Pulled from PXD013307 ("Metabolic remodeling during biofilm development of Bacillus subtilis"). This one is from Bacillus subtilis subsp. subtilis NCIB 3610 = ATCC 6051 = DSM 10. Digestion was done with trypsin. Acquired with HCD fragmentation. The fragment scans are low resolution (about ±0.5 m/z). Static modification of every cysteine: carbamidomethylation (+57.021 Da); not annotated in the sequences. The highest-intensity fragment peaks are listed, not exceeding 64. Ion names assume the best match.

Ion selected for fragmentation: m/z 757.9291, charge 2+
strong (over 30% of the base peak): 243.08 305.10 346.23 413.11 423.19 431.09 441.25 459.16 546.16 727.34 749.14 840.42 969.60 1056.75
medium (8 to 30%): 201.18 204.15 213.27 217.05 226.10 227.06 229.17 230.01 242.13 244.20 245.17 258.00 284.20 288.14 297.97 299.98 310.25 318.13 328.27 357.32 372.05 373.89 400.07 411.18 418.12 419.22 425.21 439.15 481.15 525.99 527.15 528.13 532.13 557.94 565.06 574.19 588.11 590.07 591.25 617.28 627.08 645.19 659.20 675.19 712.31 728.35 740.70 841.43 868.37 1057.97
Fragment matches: 204.15: y2+, 242.13: b2-NH3+, 288.14: y3-NH3+, 305.10: y3+, 318.13: a3+, 346.23: b3+, 418.12: y4+, 431.09: a4+, 441.25: b4-H2O+, 459.16: b4+, 528.13: b5-H2O+, 546.16: b5+, 675.19: b6+, 727.34: y7+, 728.35: y7+ isotope, 749.14: parent-H2O++, 840.42: y8+, 841.43: y8+ isotope, 868.37: b8-NH3+, 969.60: y9+, 1056.75: y10+
Call: [Gln->pyro-Glu]-QFSLSELPVLITGK (99%)
Modifications: cyclisation to pyroglutamate on the N-terminus; Chemical formula: C71H115N15O21; Precursor mass error: +2.9 ppm; Backbone bonds with an ion: 8 of 13; Protein: Putative sigma L-dependent transcriptional regulator YplP (yplP, P54156); Position in protein: 29-42; Species: Bacillus subtilis; Observed mass: 1513.844 Da; Residues the ladder does not order: Q1-S3, P8-L10, G13-K14